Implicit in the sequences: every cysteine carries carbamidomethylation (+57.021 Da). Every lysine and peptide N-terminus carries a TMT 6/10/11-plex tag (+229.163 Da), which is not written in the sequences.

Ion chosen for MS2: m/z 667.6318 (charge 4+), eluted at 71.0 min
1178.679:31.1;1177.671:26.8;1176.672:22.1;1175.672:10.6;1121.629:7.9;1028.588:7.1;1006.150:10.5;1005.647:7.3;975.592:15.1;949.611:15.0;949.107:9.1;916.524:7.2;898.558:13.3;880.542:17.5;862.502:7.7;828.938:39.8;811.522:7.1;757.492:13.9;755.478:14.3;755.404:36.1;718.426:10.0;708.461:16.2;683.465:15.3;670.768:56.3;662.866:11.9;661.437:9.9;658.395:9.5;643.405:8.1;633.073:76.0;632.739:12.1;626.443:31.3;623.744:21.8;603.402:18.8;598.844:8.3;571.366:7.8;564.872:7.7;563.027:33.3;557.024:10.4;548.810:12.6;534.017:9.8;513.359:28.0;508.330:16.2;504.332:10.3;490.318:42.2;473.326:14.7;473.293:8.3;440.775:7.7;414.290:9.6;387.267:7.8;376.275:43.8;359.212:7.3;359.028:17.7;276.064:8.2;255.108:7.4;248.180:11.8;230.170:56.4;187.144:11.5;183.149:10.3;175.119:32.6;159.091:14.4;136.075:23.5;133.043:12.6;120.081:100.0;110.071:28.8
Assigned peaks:
| m/z | ion |
|---|---|
| 120.081 | imm. F |
| 133.043 | imm. C(cam) |
| 136.075 | imm. Y |
| 230.170 | whole tag |
| 376.275 | y1 |
| 387.267 | y4 2+ |
| 414.290 | b2 |
| 513.359 | b3 |
| 548.810 | y6 2+ |
| 626.443 | b4 |
| 662.866 | y8 2+ |
| 683.465 | b5 |
| 755.404 | y10 2+ |
| 811.522 | b6 |
| 828.938 | y11 2+ |
| 880.542 | b7-H2O |
| 898.558 | b7 |
| 916.524 | y5-NH3 |
Match: IAVIGQSLFGQEVYCQLRK
How sure: secure, 99%
Calculated mass: 2666.4984 Da | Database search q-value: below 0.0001 | Protein: Cytosolic 10-formyltetrahydrofolate dehydrogenase (Aldh1l1, Q8R0Y6) | Residues: 3-21 | Organism: Mus musculus | Measured neutral mass: 2666.498 Da | Residues the ladder does not order: I1-A2, G10-Q11, E12-V13, Y14-C15, Q16-R18

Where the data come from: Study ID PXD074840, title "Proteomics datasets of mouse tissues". The sample derives from Mus musculus. Protease: trypsin. Fragmentation by HCD; spectra measured on Orbitrap Exploris 240.